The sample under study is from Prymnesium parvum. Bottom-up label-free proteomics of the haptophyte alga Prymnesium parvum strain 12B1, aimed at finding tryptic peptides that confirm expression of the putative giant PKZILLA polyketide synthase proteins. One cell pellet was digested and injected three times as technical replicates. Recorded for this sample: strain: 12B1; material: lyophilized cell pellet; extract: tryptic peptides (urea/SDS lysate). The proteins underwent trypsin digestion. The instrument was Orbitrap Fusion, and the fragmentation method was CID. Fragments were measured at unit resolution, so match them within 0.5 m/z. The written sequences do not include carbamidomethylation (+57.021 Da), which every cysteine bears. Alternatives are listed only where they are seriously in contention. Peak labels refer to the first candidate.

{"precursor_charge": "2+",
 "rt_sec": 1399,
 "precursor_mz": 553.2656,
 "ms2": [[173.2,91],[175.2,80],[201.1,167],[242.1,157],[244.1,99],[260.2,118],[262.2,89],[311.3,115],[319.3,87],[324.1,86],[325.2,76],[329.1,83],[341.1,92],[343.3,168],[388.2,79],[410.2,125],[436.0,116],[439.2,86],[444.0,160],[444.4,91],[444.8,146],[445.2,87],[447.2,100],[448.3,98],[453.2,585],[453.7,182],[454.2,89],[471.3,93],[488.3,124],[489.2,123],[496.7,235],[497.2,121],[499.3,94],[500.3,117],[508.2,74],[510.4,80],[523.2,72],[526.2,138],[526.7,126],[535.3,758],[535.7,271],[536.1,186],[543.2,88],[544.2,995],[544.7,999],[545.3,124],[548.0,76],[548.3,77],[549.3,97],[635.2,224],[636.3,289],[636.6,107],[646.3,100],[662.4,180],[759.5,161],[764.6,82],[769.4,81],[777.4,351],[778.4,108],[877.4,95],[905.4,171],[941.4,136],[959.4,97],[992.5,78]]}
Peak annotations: y2 +LK (260.2) | y3 +Q (388.2) | y5 +CN (662.4) | y6 +D (777.4) | y7 +Q (905.4) | y7++ (453.2) | y8 +S (992.5) | y8++ (496.7) | b2 +LS (201.1) | b3 +Q (329.1) | b8 (959.4) | b3-H2O (311.3) | b8-H2O (941.4) | a2 (173.2) | parent-H2O++ (544.7) | y6 13C (778.4)
First choice: LSQDCNQLK - 0.99
Formula: C44H76N14O17S; Share of listed intensity explained: 33%; Bonds covered: 7 of 8; Protein: Endonuclease (AB1Y20_007618, A0AB34IVI4); Protein positions: 330-338; Neutral mass: 1104.517 Da; Residues the ladder does not order: C5-N6